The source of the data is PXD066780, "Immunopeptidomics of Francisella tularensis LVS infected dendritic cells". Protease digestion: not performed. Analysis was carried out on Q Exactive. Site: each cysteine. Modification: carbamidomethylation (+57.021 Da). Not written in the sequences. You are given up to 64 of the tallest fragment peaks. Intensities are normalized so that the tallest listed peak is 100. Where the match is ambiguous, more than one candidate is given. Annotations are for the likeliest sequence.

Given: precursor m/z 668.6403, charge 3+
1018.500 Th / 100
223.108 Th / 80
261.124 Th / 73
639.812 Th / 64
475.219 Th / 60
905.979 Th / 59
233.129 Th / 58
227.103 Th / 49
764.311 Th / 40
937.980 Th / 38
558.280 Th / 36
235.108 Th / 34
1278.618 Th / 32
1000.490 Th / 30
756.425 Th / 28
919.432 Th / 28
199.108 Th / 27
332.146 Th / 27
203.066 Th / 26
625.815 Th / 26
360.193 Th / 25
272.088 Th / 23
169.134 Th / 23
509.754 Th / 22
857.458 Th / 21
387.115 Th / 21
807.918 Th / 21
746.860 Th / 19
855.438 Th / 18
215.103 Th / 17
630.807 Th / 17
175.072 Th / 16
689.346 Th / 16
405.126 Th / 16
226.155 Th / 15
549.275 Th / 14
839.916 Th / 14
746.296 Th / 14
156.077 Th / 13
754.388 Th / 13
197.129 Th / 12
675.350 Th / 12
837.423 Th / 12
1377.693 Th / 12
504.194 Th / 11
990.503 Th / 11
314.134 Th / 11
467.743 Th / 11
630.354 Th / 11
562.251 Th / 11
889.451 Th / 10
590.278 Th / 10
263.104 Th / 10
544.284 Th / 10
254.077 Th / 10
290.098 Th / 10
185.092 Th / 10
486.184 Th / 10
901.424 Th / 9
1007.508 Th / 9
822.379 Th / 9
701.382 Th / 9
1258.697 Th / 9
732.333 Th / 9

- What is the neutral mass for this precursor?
  Result 2002.899 Da; calc: (m/z − 1.00728) × 3.

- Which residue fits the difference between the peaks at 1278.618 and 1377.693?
  Difference 99.075, in line with valine (V) (residue mass 99.068).

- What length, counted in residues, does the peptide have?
  The peptide is 17 residues long.

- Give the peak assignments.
  223.11 → y2
197.13 → b2
754.39 → b6
855.44 → b7
1018.50 → b8
509.75 → b8^2
558.28 → b9^2
1278.62 → b10
639.81 → b10^2
1377.69 → b11
689.35 → b11^2
746.86 → b12^2
837.42 → b7-H2O
1000.49 → b8-H2O
549.28 → b9-H2O^2
630.81 → b10-H2O^2
169.13 → a2
990.50 → a8
272.09 → int DSS-H2O
290.10 → int DSS
360.19 → int PYV
405.13 → int DSSD
475.22 → int PYVD
562.25 → int PYVDS

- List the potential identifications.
  VPKHEYTYPYVDSSDFG, firm, 99%

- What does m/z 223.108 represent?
  The peak at m/z 223.108 comes from y2, that is, the last 2 residues (FG), charge 1+.